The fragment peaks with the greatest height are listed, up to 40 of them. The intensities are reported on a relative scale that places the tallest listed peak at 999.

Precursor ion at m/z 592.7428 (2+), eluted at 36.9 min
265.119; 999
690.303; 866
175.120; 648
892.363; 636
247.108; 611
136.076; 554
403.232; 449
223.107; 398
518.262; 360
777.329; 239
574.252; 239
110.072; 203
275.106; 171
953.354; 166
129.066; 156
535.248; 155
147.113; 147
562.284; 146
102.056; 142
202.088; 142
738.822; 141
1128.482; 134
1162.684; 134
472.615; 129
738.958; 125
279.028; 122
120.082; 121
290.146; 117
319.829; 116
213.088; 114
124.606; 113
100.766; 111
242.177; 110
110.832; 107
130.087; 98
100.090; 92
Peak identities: 175.120 (y1) | 290.146 (y2) | 403.232 (y3) | 518.262 (y4) | 690.303 (y6) | 777.329 (y7) | 892.363 (y8) | 275.106 (b2-H2O) | 102.056 (a1) | 265.119 (a2) | 136.076 (immonium Y)
Candidate peptides:
1. EYN[Deamidated]SGDDLDR 99%
Mass error: +6.9 ppm; Matched intensity: 56%; From protein: Phosphatidylinositol 4,5-bisphosphate 3-kinase catalytic subunit beta isoform (PIK3CB, P42338); Location: 887-896

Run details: The sample comes from Homo sapiens. Recorded for this sample: method: Q Exactive, LC-MS/MS. Proteolysis: trypsin. The technique used to fragment the peptides was HCD.